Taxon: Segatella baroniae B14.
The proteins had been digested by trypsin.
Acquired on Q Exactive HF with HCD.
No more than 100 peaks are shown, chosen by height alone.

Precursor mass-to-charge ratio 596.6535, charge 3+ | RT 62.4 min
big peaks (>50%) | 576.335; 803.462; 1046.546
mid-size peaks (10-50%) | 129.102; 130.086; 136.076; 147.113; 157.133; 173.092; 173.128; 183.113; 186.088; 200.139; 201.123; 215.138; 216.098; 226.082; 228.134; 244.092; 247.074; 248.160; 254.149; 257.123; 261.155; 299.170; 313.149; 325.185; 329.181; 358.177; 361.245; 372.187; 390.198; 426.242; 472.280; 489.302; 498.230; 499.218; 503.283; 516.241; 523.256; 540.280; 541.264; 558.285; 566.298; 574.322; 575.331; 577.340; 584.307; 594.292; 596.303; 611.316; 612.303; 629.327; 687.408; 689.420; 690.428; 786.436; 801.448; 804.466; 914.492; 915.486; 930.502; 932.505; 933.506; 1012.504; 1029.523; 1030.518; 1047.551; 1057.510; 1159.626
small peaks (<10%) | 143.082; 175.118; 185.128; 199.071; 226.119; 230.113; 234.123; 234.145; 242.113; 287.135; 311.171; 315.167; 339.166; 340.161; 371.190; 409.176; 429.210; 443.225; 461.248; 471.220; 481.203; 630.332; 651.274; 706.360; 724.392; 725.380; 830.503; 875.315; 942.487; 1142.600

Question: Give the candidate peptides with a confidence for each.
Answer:
1. LSATANALNENLSQITK (confidence 0.99)

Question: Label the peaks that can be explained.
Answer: 129.102 -> y1-H2O, 130.086 -> y1-NH3, 147.113 -> y1, 157.133 -> internal AL-CO, 173.092 -> internal AT, 173.128 -> a2, 183.113 -> b2-H2O, 185.128 -> internal AL, 186.088 -> internal AN, 200.139 -> internal LN-CO, 201.123 -> b2, 215.138 -> internal IT, 216.098 -> internal SQ, 226.082 -> internal NE-H2O, 228.134 -> internal LN, 244.092 -> internal NE, 248.160 -> y2, 254.149 -> b3-H2O, 257.123 -> internal ANA, 287.135 -> internal TAN, 299.170 -> internal NAL, 311.171 -> internal LSQ-H2O, 315.167 -> internal NLS, 329.181 -> internal LSQ, 361.245 -> y3, 443.225 -> internal NLSQ, 471.220 -> internal LNEN, 472.280 -> y4-NH3, 489.302 -> y4, 540.280 -> b6-H2O, 541.264 -> b6-NH3, 558.285 -> b6, 576.335 -> y5, 577.340 -> y5 M+1, 611.316 -> b7-H2O, 612.303 -> b7-NH3, 629.327 -> b7, 630.332 -> b7 M+1, 689.420 -> y6, 690.428 -> y6 M+1, 724.392 -> b8-H2O, 725.380 -> b8-NH3, 786.436 -> y7-NH3, 803.462 -> y7, 804.466 -> y7 M+1, 914.492 -> y8-H2O, 932.505 -> y8, 933.506 -> y8 M+1, 1029.523 -> y9-NH3, 1030.518 -> y9-NH3 M+1, 1046.546 -> y9, 1047.551 -> y9 M+1, 1142.600 -> y10-NH3, 1159.626 -> y10
Probably co-isolated: MDLDNDGNLNIAIENK (3+), giving 247.074 -> b2, 261.155 -> y2, 390.198 -> y3, 503.283 -> y4, 574.322 -> y5, 687.408 -> y6, 801.448 -> y7, 875.315 -> b8